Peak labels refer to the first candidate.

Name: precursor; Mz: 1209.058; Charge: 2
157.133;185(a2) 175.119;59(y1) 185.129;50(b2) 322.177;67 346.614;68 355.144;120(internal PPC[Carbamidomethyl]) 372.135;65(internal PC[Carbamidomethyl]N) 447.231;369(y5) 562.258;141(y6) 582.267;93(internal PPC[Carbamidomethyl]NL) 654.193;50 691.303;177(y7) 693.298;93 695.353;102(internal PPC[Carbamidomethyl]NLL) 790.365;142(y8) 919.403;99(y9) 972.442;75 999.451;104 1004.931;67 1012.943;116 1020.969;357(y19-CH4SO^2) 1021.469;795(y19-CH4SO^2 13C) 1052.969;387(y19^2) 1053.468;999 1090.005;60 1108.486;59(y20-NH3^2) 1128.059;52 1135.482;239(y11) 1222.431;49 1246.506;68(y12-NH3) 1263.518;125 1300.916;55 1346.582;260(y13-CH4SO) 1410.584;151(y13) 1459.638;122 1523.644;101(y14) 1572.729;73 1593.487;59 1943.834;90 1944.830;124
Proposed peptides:
  ALQPPC[Carbamidomethyl]NLLM[Oxidation]QSEEVEDSGGAR (99%)
Modified residues: carbamidomethylation on C6 and oxidation on M10
Elemental formula: C98H161N29O38S2
Calculated monoisotopic mass: 2416.0999 Da
Matched intensity: 62%
Cleavages seen: 11 of 21
Protein: Long-chain-fatty-acid--CoA ligase 6 (ACSL6, Q9UKU0)
Organism: Homo sapiens

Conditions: The biological source of the sample is Homo sapiens. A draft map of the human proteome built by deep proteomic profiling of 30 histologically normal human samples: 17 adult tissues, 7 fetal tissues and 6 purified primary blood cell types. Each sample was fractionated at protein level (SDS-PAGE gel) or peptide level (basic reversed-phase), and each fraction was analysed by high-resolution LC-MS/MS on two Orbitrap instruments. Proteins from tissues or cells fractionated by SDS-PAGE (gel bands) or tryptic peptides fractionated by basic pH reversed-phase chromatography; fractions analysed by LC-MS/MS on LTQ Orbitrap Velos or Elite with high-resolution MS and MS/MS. Recorded for this sample: clinical group: histologically normal; time: adult; material: retina; extract: basic reversed-phase peptide fractionation; method: basic reversed-phase fractionation, LTQ Orbitrap Elite; fraction: 12. Proteins were digested with trypsin. These are HCD spectra.